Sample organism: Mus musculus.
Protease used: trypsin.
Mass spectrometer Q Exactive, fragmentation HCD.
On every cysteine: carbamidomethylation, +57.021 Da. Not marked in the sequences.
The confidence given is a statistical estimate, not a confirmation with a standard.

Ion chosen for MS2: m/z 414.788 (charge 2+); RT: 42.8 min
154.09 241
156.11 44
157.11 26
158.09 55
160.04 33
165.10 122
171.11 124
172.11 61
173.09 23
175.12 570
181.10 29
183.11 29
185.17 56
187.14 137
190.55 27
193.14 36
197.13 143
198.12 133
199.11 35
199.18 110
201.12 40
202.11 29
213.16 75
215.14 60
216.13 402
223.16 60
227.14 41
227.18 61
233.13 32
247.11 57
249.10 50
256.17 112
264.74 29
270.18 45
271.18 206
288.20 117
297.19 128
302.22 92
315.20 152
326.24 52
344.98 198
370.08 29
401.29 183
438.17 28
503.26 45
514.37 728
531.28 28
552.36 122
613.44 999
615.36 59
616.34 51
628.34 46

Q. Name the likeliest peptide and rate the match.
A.
* SKVLILR | 0.99

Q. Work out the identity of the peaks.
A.
157.11  y(1)-H2O
158.09  y(1)-NH3
175.12  y(1)
185.17  int VL-CO
198.12  b(2)-H2O
199.11  b(2)-NH3
199.18  int LI-CO
213.16  int VL
216.13  b(2)
227.18  int LI
271.18  y(2)-NH3
288.20  y(2)
297.19  b(3)-H2O
315.20  b(3)
326.24  int VLI
401.29  y(3)
514.37  y(4)
613.44  y(5)

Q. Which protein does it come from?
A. Alpha-adducin (Add1, Q9QYC0), residues 294 to 300.